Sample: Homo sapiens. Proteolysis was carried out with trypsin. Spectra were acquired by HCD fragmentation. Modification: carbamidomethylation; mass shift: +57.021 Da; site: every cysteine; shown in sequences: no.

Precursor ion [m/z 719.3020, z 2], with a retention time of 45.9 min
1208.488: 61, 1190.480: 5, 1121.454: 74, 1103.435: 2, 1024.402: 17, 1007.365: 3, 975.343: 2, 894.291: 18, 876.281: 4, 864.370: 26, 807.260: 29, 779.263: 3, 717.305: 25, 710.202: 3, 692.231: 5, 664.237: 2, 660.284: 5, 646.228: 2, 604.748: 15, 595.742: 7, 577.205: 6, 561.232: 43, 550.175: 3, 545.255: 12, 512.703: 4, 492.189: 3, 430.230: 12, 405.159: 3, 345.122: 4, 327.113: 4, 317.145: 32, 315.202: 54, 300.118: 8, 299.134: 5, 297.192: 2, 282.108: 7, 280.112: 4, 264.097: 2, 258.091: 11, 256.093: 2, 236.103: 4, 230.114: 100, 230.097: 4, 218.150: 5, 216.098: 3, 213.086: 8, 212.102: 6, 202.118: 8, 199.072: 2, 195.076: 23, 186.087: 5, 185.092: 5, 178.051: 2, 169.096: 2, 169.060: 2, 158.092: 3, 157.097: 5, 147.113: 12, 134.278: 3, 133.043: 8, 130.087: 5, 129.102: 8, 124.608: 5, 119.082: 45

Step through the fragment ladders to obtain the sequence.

With a charge of 2+, the precursor at m/z 719.3020 amounts to 1436.589 Da as a neutral molecule.

Series: y; read from: C-terminus; start: water plus a proton (19.018):
y1 147.113: +128.095 = K
y2 218.150: +71.037 = A
y3 315.202: +97.052 = P
y4 430.230: +115.028 = D
y5 545.255: +115.025 = D
y6 660.284: +115.029 = D
y7 717.305: +57.021 = G
y8 864.370: +147.065 = F
y9 1024.402: +160.032 = C(+57.02)
y10 1121.454: +97.052 = P
y11 1208.488: +87.034 = S
Beyond the last y ion, up to the whole peptide (MH+): 229.11 = possibly Q + T (order not shown)

Beginning at a proton (1.007), read the b ions from the N-terminus:
b2 230.114: +229.107 = possibly Q + T (order not shown)
b3 317.145: +87.031 = S

Putting the steps together: [229.107]SPCFGDDDPAK. This is not a full sequence.

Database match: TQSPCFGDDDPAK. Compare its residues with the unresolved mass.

229.107 Da is TQ, whose residues add up to 229.106.
Its calculated mass is 1436.588 Da, and the precursor gives 1436.589.

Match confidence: 0.99
Assignments: 147.113 is y1+; 218.150 is y2+; 315.202 is y3+; 430.230 is y4+; 545.255 is y5+; 660.284 is y6+; 717.305 is y7+; 864.370 is y8+; 1024.402 is y9+; 512.703 is y9++; 1121.454 is y10+; 561.232 is y10++; 1208.488 is y11+; 604.748 is y11++; 230.114 is b2+; 317.145 is b3+; 129.102 is y1-H2O+; 130.087 is y1-NH3+; 297.192 is y3-H2O+; 1103.435 is y10-H2O+; 1190.480 is y11-H2O+; 595.742 is y11-H2O++; 212.102 is b2-H2O+; 213.086 is b2-NH3+; 299.134 is b3-H2O+; 300.118 is b3-NH3+; 202.118 is a2+; 157.097 is int SP-CO; 169.096 is int PA; 185.092 is int SP; 216.098 is int QS; 230.097 is int PC-CO; 258.091 is int PC; 327.113 is int SPC-H2O; 345.122 is int SPC; 405.159 is int PCF; 492.189 is int SPCF; 577.205 is int PCFGD; 692.231 is int PCFGDD; 133.043 is Imm-C(cam)